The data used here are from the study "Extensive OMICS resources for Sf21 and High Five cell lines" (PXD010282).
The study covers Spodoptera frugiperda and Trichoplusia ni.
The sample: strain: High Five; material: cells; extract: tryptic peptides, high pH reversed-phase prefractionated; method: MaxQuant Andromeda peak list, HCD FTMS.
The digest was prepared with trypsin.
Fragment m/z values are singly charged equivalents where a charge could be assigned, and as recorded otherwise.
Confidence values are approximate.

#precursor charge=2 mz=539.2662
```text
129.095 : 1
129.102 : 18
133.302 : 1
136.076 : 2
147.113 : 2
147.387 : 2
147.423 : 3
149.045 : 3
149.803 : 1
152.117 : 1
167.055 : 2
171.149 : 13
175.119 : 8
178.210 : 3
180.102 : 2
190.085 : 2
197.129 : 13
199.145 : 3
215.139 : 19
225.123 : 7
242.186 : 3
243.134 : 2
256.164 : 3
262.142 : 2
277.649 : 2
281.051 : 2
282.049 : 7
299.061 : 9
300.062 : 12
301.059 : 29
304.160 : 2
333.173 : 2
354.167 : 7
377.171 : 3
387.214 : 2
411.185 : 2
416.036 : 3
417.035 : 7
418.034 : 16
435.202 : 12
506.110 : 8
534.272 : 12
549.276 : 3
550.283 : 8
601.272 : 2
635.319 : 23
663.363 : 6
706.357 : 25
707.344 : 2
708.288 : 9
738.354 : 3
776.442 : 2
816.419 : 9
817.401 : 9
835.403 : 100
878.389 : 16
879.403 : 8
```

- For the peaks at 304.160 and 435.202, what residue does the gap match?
  The match is methionine (M): gap 131.042, residue mass 131.040.

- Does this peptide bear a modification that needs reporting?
  No reportable modification.

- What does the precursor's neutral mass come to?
  Result 1076.518 Da; calc: (m/z − 1.00728) × 2.

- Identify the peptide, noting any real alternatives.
  ELEATVMER
Confidence: 0.99

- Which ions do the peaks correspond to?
  - 175.12: y1
- 215.14: a2
- 225.12: b2-H2O
- 243.13: b2
- 304.16: y2
- 354.17: b3-H2O
- 435.20: y3
- 534.27: y4
- 635.32: y5
- 706.36: y6
- 835.40: y7

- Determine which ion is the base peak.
  At m/z 835.403: y7, corresponding to the last 7 residues (EATVMER), charge 1+.